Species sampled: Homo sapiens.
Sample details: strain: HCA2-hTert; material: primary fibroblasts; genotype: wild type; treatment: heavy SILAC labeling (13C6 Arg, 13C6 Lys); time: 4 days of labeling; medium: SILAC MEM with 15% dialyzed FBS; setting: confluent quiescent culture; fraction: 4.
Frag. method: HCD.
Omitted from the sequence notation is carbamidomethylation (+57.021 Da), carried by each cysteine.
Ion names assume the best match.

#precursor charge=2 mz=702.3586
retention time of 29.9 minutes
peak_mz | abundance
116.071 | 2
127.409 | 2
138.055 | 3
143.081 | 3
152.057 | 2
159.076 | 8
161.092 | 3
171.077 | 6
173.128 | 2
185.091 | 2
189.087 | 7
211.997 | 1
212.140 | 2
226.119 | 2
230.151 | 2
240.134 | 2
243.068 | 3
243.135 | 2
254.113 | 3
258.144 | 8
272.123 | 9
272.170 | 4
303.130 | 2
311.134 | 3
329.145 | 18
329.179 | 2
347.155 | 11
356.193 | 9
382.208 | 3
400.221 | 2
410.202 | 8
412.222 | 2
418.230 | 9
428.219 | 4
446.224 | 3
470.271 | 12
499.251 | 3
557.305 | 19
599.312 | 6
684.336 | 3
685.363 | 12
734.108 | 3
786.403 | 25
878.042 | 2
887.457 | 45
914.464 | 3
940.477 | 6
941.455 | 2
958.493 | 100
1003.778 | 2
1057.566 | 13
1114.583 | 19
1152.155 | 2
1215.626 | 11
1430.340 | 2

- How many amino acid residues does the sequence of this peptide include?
  It contains 14 residues.

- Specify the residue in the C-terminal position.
  Arginine, i.e. R.

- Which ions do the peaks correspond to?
  272.170 (y2 +PR); 470.271 (y4 +PT); 557.305 (y5 +S); 685.363 (y6 +Q); 786.403 (y7 +T); 887.457 (y8 +T); 958.493 (y9 +A); 1057.566 (y10 +V); 1114.583 (y11 +G); 1215.626 (y12 +T); 189.087 (b2 +ST); 347.155 (b4 +TG); 446.224 (b5 +V); 356.193 (y3-NH3); 940.477 (y9-H2O); 599.312 (y12-H2O(2+)); 171.077 (b2-H2O); 272.123 (b3-H2O); 329.145 (b4-H2O); 499.251 (b6-H2O); 161.092 (a2); 418.230 (a5); 159.076 (int(TG)); 185.091 (int(SP)); 240.134 (int(TGV-H2O)); 258.144 (int(TGV)); 329.179 (int(TGVA))

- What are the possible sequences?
  STTGVATTQSPTPR (99%)

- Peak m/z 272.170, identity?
  m/z 272.170, ion y2, the last 2 residues (PR), charge 1+.

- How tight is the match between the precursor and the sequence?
  Against the calculated m/z of 702.3599, the error is -1.8 ppm.

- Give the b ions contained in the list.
  b2, b4 and b5.